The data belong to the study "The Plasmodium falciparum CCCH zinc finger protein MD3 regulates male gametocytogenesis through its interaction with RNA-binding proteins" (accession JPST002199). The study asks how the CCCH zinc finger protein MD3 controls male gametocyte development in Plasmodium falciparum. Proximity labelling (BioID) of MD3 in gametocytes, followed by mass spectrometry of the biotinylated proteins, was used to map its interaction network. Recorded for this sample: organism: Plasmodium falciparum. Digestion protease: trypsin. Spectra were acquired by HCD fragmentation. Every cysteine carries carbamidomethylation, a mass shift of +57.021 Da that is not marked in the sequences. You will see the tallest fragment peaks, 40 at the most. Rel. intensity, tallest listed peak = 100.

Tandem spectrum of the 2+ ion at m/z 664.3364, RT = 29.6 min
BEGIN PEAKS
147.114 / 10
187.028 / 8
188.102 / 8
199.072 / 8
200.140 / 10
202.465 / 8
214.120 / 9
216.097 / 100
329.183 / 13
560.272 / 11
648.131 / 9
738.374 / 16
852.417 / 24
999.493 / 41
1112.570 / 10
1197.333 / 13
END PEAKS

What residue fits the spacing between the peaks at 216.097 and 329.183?
Delta = 113.086; match: leucine or isoleucine (L/I) (residue mass 113.084).

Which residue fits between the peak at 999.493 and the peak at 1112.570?
The difference is 113.077, which corresponds to leucine or isoleucine (L/I), residue mass 113.084.

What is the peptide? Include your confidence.
TNIFNNSYNIK - 0.99

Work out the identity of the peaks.
mz,ion
147.114,y1
188.102,a2
199.072,b2-NH3
216.097,b2
329.183,b3
738.374,y6
852.417,y7
999.493,y8
1112.570,y9

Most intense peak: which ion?
m/z 216.097 represents b2, namely the first 2 residues (TN), charge 1+.